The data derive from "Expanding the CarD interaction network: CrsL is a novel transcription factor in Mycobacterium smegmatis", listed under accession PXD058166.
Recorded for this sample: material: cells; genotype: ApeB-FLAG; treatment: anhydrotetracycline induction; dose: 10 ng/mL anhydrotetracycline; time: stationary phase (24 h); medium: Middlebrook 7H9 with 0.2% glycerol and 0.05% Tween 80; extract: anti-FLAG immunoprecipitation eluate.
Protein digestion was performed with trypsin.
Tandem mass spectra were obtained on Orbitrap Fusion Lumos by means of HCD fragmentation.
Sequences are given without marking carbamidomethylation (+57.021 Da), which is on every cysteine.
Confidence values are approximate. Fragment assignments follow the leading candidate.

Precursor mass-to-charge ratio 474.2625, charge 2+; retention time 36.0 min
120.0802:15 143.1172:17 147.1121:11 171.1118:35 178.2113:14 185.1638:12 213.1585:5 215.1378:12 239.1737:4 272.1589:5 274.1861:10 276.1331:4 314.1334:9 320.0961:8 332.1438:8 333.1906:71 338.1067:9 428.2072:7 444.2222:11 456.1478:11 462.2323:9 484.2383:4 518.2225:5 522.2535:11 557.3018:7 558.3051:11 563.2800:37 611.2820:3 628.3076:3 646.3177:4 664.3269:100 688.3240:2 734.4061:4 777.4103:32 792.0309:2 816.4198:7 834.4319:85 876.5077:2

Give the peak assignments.
147.1121  y1 +K
333.1906  y2 +W
462.2323  y3 +E
563.2800  y4 +T
664.3269  y5 +T
777.4103  y6 +I
834.4319  y7 +G
171.1118  b2 +LG
444.2222  y3-H2O
646.3177  y5-H2O
816.4198  y7-H2O
143.1172  a2
215.1378  int. IT
272.1589  int. GIT
314.1334  int. TTE-H2O
332.1438  int. TTE
518.2225  int. TTEW

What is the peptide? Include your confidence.
LGITTEWK
Confidence: 99%
Other possibilities: none in contention